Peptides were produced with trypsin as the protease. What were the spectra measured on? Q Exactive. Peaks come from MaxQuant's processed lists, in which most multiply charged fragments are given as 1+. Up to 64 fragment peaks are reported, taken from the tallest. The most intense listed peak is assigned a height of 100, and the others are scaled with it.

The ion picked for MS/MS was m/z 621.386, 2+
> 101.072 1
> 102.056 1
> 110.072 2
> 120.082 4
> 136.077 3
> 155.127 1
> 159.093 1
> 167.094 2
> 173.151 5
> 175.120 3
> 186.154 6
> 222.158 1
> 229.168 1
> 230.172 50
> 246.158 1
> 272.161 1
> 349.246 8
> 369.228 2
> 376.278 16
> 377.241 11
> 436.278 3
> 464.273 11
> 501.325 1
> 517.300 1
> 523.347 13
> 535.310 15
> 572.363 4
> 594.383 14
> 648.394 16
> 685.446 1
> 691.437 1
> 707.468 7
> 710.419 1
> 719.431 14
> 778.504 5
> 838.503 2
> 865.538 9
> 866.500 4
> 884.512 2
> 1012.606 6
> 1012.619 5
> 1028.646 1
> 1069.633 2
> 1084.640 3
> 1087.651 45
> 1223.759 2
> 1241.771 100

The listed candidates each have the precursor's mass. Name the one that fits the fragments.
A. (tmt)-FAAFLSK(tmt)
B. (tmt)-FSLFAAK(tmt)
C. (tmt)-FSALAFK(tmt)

C.

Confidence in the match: secure, 99%
Fragment assignments: 120.082 imm(F), 230.172 cleaved tag, 272.161 int SAL, 349.246 a1+, 376.278 y1+, 377.241 b1+, 436.278 a2+, 464.273 b2+, 517.300 b3-H2O+, 523.347 y2+, 535.310 b3+, 594.383 y3+, 648.394 b4+, 691.437 a5+, 707.468 y4+, 719.431 b5+, 778.504 y5+, 838.503 a6+, 865.538 y6+, 866.500 b6+, 1241.771 prec+